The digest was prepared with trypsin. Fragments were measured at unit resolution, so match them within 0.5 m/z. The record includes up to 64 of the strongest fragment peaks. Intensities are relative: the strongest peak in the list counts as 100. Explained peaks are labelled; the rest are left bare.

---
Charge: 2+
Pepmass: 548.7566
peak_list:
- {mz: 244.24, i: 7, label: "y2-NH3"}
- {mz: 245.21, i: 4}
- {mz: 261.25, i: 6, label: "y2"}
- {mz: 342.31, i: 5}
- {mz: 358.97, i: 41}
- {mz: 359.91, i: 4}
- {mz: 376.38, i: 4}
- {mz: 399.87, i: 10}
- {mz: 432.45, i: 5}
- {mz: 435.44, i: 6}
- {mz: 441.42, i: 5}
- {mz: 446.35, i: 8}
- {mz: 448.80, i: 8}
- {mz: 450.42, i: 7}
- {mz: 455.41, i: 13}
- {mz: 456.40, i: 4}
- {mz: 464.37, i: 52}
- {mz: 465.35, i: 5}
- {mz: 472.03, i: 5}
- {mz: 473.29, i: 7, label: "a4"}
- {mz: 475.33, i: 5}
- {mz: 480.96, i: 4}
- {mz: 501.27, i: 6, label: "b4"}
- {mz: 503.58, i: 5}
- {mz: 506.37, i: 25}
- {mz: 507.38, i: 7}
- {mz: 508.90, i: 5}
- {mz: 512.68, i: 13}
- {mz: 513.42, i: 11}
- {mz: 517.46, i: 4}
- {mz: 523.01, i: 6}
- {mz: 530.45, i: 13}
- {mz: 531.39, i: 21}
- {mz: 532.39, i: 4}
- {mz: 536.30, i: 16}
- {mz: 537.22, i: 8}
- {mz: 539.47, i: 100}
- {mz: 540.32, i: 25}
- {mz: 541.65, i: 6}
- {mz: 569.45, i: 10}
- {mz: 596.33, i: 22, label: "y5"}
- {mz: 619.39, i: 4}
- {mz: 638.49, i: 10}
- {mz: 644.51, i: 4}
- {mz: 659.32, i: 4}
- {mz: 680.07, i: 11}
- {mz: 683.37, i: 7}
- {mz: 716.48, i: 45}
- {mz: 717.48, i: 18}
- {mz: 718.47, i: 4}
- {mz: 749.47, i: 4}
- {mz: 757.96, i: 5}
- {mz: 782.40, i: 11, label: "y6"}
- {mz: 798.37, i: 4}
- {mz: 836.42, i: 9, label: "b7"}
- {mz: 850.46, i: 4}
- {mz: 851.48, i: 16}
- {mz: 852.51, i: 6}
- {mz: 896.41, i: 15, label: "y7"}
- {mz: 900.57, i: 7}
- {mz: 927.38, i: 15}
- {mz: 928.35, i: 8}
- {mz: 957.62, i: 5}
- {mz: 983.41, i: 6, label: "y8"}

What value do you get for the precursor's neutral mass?
That works out to 1095.499 Da: (m/z − 1.00728) × 2.

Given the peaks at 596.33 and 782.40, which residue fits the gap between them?
The difference is 186.07, which corresponds to tryptophan (W), residue mass 186.08.

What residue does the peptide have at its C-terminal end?
Lysine, i.e. K.

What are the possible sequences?
LSNWGYDNK (confidence 99%)

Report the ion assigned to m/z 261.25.
The peak at m/z 261.25 is the ion y2, which here means the last 2 residues (NK), charge 1+.

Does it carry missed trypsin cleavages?
There are none.

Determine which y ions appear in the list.
y2, y5, y6, y7 and y8.

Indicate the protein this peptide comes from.
carbonic anhydrase (CGI_10009060, K1RCM3), residues 66 to 74 (other genes whose proteins hold it: 1).